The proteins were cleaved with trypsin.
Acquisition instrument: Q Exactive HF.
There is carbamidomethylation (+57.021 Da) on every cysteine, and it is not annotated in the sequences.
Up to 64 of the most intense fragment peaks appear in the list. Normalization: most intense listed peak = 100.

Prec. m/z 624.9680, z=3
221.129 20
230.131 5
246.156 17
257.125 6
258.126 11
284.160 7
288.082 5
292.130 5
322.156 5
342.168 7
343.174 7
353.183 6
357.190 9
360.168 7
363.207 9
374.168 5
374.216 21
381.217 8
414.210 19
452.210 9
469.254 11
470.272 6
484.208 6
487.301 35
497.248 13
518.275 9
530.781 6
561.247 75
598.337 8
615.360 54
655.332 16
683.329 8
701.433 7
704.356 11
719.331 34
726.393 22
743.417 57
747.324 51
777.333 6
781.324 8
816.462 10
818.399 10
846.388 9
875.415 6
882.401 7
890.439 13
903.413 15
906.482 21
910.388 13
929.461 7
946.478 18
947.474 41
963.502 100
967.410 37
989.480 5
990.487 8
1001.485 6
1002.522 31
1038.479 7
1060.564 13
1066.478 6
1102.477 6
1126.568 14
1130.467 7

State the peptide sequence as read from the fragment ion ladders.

Precursor m/z 624.9680, charge 3+, neutral mass 1871.882 Da.

From the C-terminus, the y series, with water plus one proton (19.018) as its origin:
y2 246.156: +227.138 = perhaps A + R, or L/I + N, or Q + V (order unknown)
y3 374.216: +128.060 = Q
y4 487.301: +113.085 = L/I
y5 615.360: +128.059 = Q
y6 743.417: +128.057 = Q
y7 906.482: +163.065 = Y
y8 963.502: +57.020 = G
y9 1126.568: +163.066 = Y
Subtracting the last y ion from MH+: 746.32 = unidentified residues

b series, N-terminal end first, starting from the mass of a proton (1.007):
b ion 343.174: +342.167 = perhaps R + W (order unknown)
b ion 414.210: +71.036 = A
b ion 561.247: +147.037 = M(+15.99)
b ion 747.324: +186.077 = W
b ion 910.388: +163.064 = Y
b ion 967.410: +57.022 = G
b ion 1130.467: +163.057 = Y

Reading, N- to C-terminus: <342.167>AM(+15.99)WYGYQQLQ<227.138> (unresolved stretches are given as masses). Mass does not tell L from I, so L stands for either.

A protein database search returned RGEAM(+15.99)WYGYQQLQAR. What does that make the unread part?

- RGE: calculated 342.165, observed 342.167
- AR: calculated 227.138, observed 227.138
Peptide mass: 1871.874 Da (calculated).

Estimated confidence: 99%
Peak assignments: 246.16 y2+ +AR, 374.22 y3+ +Q, 487.30 y4+ +L, 615.36 y5+ +Q, 743.42 y6+ +Q, 906.48 y7+ +Y, 963.50 y8+ +G, 1126.57 y9+ +Y, 343.17 b3+ +RGE, 414.21 b4+ +A, 561.25 b5+ +M(+15.99), 747.32 b6+ +W, 374.17 b6++, 910.39 b7+ +Y, 967.41 b8+ +G, 484.21 b8++, 1130.47 b9+ +Y, 357.19 y3-NH3+, 470.27 y4-NH3+, 598.34 y5-NH3+, 726.39 y6-NH3+, 946.48 y8-NH3+, 497.25 b5-CH4SO+, 683.33 b6-CH4SO+, 846.39 b7-CH4SO+, 903.41 b8-CH4SO+, 1066.48 b9-CH4SO+, 719.33 a6+, 1102.48 a9+, 257.13 internal QQ, 292.13 internal YQ